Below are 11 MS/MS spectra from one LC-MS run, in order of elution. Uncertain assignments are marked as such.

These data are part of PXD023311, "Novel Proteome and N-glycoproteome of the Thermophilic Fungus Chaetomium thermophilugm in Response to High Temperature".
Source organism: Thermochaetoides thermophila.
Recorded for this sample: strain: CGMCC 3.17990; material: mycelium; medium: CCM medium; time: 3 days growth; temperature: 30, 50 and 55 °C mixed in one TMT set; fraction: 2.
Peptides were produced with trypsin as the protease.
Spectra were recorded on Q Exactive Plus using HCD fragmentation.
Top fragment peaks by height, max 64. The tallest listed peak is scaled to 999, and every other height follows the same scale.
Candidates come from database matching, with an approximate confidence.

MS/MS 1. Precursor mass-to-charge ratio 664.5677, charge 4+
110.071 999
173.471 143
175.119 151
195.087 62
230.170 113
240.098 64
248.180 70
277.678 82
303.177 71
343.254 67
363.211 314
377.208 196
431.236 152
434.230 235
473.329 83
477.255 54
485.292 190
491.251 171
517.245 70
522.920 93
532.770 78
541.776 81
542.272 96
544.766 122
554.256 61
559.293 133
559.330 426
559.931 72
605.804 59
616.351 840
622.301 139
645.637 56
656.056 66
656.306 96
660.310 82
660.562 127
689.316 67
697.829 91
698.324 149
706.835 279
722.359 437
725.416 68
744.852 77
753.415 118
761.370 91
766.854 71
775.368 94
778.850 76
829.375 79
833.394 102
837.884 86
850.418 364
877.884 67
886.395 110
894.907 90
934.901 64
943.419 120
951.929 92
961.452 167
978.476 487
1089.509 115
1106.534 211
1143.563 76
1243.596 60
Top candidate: (tmt)-ITDGHNNTQSDHQQQYQQQR
Conf.: 99%
Theoretical neutral mass: 2654.2385 Da | Backbone bonds with an ion: 17 of 19 | Stretches of unproven order: T2-D3, S10-D11
Fragment ions:
  175.119 y1
  303.177 y2
  431.236 y3
  559.293 y4
  722.359 y5
  850.418 y6
  978.476 y7
  1106.534 y8
  1243.596 y9
  622.301 y9++
  837.884 y13++
  894.907 y14++
  951.929 y15++
  343.254 b1
  559.330 b3
  616.351 b4
  753.415 b5
  377.208 b5++
  434.230 b6++
  491.251 b7++
  541.776 b8++
  605.804 b9++
  706.835 b11++
  775.368 b12++
  517.245 b12+++
  559.931 b13+++
  542.272 y4-NH3
  833.394 y6-NH3
  961.452 y7-NH3
  1089.509 y8-NH3
  778.850 y12-NH3++
  829.375 y13-NH3++
  886.395 y14-NH3++
  943.419 y15-NH3++
  532.770 b8-H2O++
  697.829 b11-H2O++
  698.324 b11-NH3++
  766.854 b12-NH3++
  725.416 a5
  660.310 precursor-NH3++++
  195.087 int GH
  110.071 imm(H)
  230.170 cleaved tag
  660.562 precursor-NH3++++ iso1

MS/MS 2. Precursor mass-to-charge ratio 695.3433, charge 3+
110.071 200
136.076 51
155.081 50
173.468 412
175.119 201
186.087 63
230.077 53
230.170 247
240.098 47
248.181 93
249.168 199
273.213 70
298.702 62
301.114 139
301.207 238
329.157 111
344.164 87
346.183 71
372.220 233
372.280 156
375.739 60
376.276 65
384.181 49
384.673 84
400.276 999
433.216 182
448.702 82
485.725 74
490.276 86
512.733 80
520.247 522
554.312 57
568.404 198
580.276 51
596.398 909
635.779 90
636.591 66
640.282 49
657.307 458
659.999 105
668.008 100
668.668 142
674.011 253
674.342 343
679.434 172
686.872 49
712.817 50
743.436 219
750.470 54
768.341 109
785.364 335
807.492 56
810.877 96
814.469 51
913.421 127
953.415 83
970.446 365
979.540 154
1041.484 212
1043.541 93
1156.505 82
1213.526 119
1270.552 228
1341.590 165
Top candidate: (tmt)-AVPVM(ox)AGGDAGQQHSSGNR
Conf.: 99%
Theoretical neutral mass: 2083.0068 Da | Backbone bonds with an ion: 16 of 18 | Stretches of unproven order: P3-V4, G17-N18
Fragment ions:
  175.119 y1
  346.183 y3
  433.216 y4
  520.247 y5
  657.307 y6
  329.157 y6++
  785.364 y7
  913.421 y8
  970.446 y9
  485.725 y9++
  1041.484 y10
  1156.505 y11
  1213.526 y12
  1270.552 y13
  635.779 y13++
  1341.590 y14
  301.207 b1
  400.276 b2
  596.398 b4
  743.436 b5
  814.469 b6
  1043.541 b9
  640.282 y6-NH3
  768.341 y7-NH3
  384.181 y7-H2O++
  384.673 y7-NH3++
  448.702 y8-NH3++
  953.415 y9-NH3
  512.733 y10-NH3++
  679.434 b5-CH4SO
  750.470 b6-CH4SO
  807.492 b7-CH4SO
  979.540 b9-CH4SO
  273.213 a1
  372.280 a2
  568.404 a4
  674.011 precursor-CH4SO+++
  186.087 int GQ
  230.077 int GGD
  301.114 int AGGD
  344.164 int PVM(ox)
  110.071 imm(H)
  230.170 cleaved tag
  674.342 precursor-CH4SO+++ iso1

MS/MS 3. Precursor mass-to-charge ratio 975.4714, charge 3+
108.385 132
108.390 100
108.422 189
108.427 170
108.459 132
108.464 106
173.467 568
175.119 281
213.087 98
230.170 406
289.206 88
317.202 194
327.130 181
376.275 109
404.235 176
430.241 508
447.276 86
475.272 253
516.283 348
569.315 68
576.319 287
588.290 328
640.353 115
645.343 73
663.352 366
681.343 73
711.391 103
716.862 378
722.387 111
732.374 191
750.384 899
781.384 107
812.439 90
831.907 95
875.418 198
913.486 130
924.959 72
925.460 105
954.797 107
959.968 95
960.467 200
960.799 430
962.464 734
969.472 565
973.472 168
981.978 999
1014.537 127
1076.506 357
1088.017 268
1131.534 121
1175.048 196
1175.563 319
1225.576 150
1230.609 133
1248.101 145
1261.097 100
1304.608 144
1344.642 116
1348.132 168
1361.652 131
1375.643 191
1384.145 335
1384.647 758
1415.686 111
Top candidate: (tmt)-SSATSSPDNVSTEANSETTTAARPSAR
Conf.: 99%
Theoretical neutral mass: 2923.3958 Da | Backbone bonds with an ion: 16 of 26 | Stretches of unproven order: P7-D8, N15-E17, T18-R23, P24-A26
Fragment ions:
  175.119 y1
  430.241 y4
  516.283 y10++
  681.343 y13++
  716.862 y14++
  781.384 y15++
  831.907 y16++
  875.418 y17++
  924.959 y18++
  981.978 y19++
  1088.017 y21++
  1131.534 y22++
  1175.048 y23++
  1225.576 y24++
  1261.097 y25++
  1304.608 y26++
  317.202 b1
  404.235 b2
  475.272 b3
  576.319 b4
  663.352 b5
  750.384 b6
  962.464 b8
  1076.506 b9
  1248.101 b23++
  1375.643 b26++
  569.315 y5-NH3
  640.353 y6-NH3
  711.391 y7-NH3
  812.439 y8-NH3
  913.486 y9-NH3
  1014.537 y10-NH3
  1230.609 y12-NH3
  1344.642 y13-NH3
  1415.686 y14-NH3
  973.472 y19-NH3++
  645.343 b5-H2O
  732.374 b6-H2O
  289.206 a1
  447.276 a3
  722.387 a6
  969.472 precursor-H2O+++
  213.087 int PD
  327.130 int PDN
  230.170 cleaved tag
  925.460 y18++ iso1

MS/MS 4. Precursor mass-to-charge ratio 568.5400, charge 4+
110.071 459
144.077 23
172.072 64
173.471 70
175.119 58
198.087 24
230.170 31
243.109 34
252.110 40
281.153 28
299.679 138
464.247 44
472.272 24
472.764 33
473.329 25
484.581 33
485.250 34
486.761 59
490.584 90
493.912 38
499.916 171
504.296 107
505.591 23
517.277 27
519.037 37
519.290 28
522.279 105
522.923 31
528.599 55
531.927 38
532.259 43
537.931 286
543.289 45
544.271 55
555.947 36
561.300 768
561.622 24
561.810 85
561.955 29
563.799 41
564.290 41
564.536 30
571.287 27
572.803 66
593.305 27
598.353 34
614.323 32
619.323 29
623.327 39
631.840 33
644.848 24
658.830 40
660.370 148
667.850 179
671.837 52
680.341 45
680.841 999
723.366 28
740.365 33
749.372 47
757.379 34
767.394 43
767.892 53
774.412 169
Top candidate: (tmt)-RPDC(cam)TLATTDHNVPTTSR
Conf.: 99%
Theoretical neutral mass: 2270.1276 Da | Backbone bonds with an ion: 12 of 17 | Stretches of unproven order: R1-D3, T5-L6, T15-S17
Fragment ions:
  175.119 y1
  464.247 y4
  561.300 y5
  281.153 y5++
  660.370 y6
  774.412 y7
  757.379 y14++
  598.353 b3
  299.679 b3++
  486.761 b6++
  522.279 b7++
  572.803 b8++
  623.327 b9++
  680.841 b10++
  749.372 b11++
  499.916 b11+++
  537.931 b12+++
  543.289 y5-H2O
  544.271 y5-NH3
  740.365 b4-H2O
  563.799 b8-H2O++
  614.323 b9-H2O++
  671.837 b10-H2O++
  252.110 int HN
  110.071 imm(H)
  230.170 cleaved tag

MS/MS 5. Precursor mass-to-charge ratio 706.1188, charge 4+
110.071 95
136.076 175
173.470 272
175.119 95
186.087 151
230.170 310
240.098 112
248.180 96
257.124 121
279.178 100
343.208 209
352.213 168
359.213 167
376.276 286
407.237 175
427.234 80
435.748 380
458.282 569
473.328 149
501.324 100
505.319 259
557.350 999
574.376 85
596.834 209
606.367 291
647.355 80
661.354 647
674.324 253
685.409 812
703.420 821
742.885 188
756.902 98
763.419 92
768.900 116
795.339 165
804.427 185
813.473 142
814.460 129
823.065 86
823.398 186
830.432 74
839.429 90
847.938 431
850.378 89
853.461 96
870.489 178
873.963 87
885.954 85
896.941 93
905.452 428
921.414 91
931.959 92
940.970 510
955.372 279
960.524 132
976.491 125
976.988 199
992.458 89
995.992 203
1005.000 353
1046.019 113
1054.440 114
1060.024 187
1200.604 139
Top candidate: (tmt)-EVVQQGAADSAARPHDEQPTEK(tmt)
Conf.: 99%
Theoretical neutral mass: 2820.4408 Da | Backbone bonds with an ion: 19 of 21 | Stretches of unproven order: A12-R13, P14-H15
Fragment ions:
  376.276 y1
  505.319 y2
  606.367 y3
  703.420 y4
  352.213 y4++
  960.524 y6
  768.900 y11++
  804.427 y12++
  847.938 y13++
  905.452 y14++
  940.970 y15++
  976.491 y16++
  1005.000 y17++
  359.213 b1
  458.282 b2
  557.350 b3
  685.409 b4
  813.473 b5
  870.489 b6
  756.902 b13++
  873.963 b15++
  995.992 b17++
  1060.024 b18++
  343.208 y4-H2O++
  407.237 y5-H2O++
  839.429 y13-NH3++
  896.941 y14-NH3++
  931.959 y15-H2O++
  853.461 b6-NH3
  186.087 int QG
  257.124 int QQ
  110.071 imm(H)
  230.170 cleaved tag
  976.988 y16++ iso1

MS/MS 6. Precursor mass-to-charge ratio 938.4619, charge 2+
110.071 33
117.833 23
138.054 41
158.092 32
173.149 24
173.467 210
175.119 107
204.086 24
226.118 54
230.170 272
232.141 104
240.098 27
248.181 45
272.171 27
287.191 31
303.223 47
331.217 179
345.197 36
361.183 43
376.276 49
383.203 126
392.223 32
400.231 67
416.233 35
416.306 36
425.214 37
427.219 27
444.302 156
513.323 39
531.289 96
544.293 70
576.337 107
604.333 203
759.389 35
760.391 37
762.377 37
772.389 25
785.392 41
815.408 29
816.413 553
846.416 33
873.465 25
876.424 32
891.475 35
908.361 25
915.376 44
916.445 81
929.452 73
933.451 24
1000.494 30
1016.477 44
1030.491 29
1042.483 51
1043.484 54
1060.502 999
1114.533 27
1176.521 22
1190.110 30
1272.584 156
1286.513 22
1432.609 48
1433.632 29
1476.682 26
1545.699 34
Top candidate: (tmt)-TLC(cam)PDPSNSSSTPQR
Conf.: 99%
Theoretical neutral mass: 1874.8995 Da | Backbone bonds with an ion: 8 of 14 | Stretches of unproven order: P4-D5, P6-S7, S9-T12, P13-Q14
Fragment ions:
  175.119 y1
  400.231 y3
  762.377 y7
  876.424 y8
  1060.502 y10
  1272.584 y12
  1432.609 y13
  1545.699 y14
  331.217 b1
  444.302 b2
  604.333 b3
  816.413 b5
  1000.494 b7
  1114.533 b8
  1476.682 b12
  158.092 y1-NH3
  383.203 y3-NH3
  1042.483 y10-H2O
  1043.484 y10-NH3
  303.223 a1
  416.306 a2
  576.337 a3
  929.452 precursor-H2O++
  226.118 int PQ
  230.170 cleaved tag

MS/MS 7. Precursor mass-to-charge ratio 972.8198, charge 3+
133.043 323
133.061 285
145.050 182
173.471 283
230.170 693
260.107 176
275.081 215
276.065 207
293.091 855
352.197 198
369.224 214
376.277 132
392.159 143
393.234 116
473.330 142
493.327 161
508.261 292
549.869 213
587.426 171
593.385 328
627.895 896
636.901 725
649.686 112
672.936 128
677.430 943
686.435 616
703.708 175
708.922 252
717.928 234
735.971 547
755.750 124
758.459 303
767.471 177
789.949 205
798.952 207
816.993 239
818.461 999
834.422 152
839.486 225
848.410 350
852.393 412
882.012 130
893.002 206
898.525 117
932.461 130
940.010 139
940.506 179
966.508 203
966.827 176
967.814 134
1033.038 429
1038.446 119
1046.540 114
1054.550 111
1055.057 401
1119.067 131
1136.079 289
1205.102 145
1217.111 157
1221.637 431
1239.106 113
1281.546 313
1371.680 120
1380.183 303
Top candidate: (tmt)-YDTAGDGEGADGK(tmt)PASQAQAQAPPR
Conf.: 99%
Theoretical neutral mass: 2915.4415 Da | Backbone bonds with an ion: 13 of 24 | Stretches of unproven order: T3-A4, G5-D6, G7-E8, G9-D11, P14-A15, Q17-Q21
Fragment ions:
  369.224 y3
  966.508 y9
  1221.637 y12
  789.949 y13++
  818.461 y14++
  940.010 y17++
  1033.038 y19++
  1119.067 y21++
  1205.102 y23++
  393.234 b1
  508.261 b2
  852.393 b6
  1038.446 b8
  1281.546 b11
  848.410 b13++
  932.461 b15++
  1239.106 b21++
  1371.680 b24++
  352.197 y3-NH3
  966.827 precursor-H2O+++
  230.170 cleaved tag
  940.506 y17++ iso1

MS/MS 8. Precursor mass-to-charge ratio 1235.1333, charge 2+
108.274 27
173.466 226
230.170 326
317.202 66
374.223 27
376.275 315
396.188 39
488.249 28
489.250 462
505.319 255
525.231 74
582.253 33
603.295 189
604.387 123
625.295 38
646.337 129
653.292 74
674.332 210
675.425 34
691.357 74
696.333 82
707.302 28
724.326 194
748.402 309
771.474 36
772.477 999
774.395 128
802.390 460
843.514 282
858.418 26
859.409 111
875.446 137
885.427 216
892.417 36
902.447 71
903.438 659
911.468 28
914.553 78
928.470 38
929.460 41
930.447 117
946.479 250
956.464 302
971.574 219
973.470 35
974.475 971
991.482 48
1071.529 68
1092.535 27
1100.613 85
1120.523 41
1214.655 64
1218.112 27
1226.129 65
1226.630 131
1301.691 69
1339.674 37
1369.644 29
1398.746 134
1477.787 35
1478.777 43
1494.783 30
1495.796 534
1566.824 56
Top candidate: (tmt)-SGDNAQTAPPSNEGAAPAVEK(tmt)
Conf.: 99%
Theoretical neutral mass: 2468.2549 Da | Backbone bonds with an ion: 20 of 20 | Stretches of unproven order: none
Fragment ions:
  376.275 y1
  505.319 y2
  604.387 y3
  675.425 y4
  772.477 y5
  843.514 y6
  914.553 y7
  971.574 y8
  1100.613 y9
  1214.655 y10
  1301.691 y11
  1398.746 y12
  1495.796 y13
  748.402 y13++
  1566.824 y14
  317.202 b1
  374.223 b2
  489.250 b3
  603.295 b4
  674.332 b5
  802.390 b6
  903.438 b7
  974.475 b8
  1071.529 b9
  1369.644 b12
  691.357 y12-NH3++
  1477.787 y13-H2O
  1478.777 y13-NH3
  885.427 b7-H2O
  956.464 b8-H2O
  646.337 a5
  774.395 a6
  875.446 a7
  946.479 a8
  1226.129 precursor-H2O++
  1226.630 precursor-NH3++
  396.188 int PPSN
  525.231 int PPSNE
  582.253 int PPSNEG
  230.170 cleaved tag

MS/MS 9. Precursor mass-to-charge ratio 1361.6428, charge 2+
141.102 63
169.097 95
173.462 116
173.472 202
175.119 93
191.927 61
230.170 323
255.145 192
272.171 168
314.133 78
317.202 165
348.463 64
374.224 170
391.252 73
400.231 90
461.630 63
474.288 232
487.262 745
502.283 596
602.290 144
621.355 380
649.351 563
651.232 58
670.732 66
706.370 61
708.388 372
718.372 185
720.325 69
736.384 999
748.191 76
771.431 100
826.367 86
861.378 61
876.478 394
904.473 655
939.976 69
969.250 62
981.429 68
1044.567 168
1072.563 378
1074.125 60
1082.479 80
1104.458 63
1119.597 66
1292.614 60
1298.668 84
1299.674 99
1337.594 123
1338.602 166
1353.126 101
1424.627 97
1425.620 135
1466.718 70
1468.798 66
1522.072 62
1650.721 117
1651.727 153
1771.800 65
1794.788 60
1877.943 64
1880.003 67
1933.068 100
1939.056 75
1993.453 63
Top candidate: (tmt)-SGQFSPAPAPESPSATSYEDSQPR
Conf.: 99%
Theoretical neutral mass: 2721.2721 Da | Backbone bonds with an ion: 17 of 23 | Stretches of unproven order: P6-A7, P10-E11, P13-A15, S17-E19
Fragment ions:
  175.119 y1
  272.171 y2
  400.231 y3
  487.262 y4
  602.290 y5
  981.429 y8
  1082.479 y9
  1337.594 y12
  1424.627 y13
  1650.721 y15
  861.378 y16++
  317.202 b1
  374.224 b2
  502.283 b3
  649.351 b4
  736.384 b5
  904.473 b7
  1072.563 b9
  1298.668 b11
  255.145 y2-NH3
  718.372 b5-H2O
  474.288 a3
  621.355 a4
  708.388 a5
  876.478 a7
  1044.567 a9
  1353.126 precursor-NH3++
  141.102 int PA-CO
  169.097 int PA
  314.133 int PES
  230.170 cleaved tag
  1299.674 b11 iso1
  1338.602 y12 iso1
  1425.620 y13 iso1
  1651.727 y15 iso1

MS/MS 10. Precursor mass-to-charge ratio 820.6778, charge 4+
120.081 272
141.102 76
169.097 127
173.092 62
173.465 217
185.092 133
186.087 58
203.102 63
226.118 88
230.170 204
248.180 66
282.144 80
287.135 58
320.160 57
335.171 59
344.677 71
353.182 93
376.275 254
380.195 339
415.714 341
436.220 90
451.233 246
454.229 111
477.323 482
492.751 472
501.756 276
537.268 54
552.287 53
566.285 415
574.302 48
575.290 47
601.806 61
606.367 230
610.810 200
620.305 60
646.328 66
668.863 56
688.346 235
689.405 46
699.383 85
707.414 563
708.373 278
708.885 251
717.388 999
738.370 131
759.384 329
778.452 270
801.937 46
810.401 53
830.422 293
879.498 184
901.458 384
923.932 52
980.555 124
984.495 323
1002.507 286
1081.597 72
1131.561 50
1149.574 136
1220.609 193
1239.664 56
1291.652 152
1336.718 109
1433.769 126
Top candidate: (tmt)-EGSANAAATFAATTGQPAPPSATTTATETK(tmt)
Conf.: 99%
Theoretical neutral mass: 3278.6672 Da | Backbone bonds with an ion: 20 of 29 | Stretches of unproven order: E1-A4, T13-A18, S21-A22
Fragment ions:
  376.275 y1
  477.323 y2
  606.367 y3
  707.414 y4
  778.452 y5
  879.498 y6
  980.555 y7
  1081.597 y8
  1239.664 y10
  1336.718 y11
  668.863 y11++
  1433.769 y12
  717.388 y12++
  574.302 b4
  688.346 b5
  759.384 b6
  830.422 b7
  901.458 b8
  1002.507 b9
  1149.574 b10
  1220.609 b11
  1291.652 b12
  689.405 y4-H2O
  984.495 b9-H2O
  1131.561 b10-H2O
  141.102 int PA-CO
  169.097 int PA
  173.092 int AT
  185.092 int PS
  186.087 int AN
  203.102 int TT
  226.118 int QP
  282.144 int PPS
  287.135 int TGQ
  320.160 int ATF
  353.182 int APPS
  454.229 int PPSAT
  120.081 imm(F)
  230.170 cleaved tag

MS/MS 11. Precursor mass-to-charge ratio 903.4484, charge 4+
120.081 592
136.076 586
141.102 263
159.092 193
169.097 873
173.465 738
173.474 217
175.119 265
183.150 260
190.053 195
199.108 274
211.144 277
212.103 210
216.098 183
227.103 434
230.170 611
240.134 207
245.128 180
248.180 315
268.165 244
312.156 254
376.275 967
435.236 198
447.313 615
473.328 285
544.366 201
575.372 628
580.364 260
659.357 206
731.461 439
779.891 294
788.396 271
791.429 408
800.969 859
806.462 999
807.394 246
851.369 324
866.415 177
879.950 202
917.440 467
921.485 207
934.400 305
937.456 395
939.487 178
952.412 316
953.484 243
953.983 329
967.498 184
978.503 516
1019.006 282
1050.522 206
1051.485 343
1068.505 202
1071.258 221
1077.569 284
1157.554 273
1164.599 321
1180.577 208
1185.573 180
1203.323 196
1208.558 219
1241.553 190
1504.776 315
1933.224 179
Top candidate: (ac)-M(ox)NTNSVINPGQGLPVDPNSIPASLTNDPEGFK(tmt)
Conf.: 60%
Fragment ions:
  376.275 y1
  580.364 y3
  806.462 y5
  921.485 y6
  1504.776 y12
  190.053 b1
  120.081 imm(F)
  230.170 cleaved tag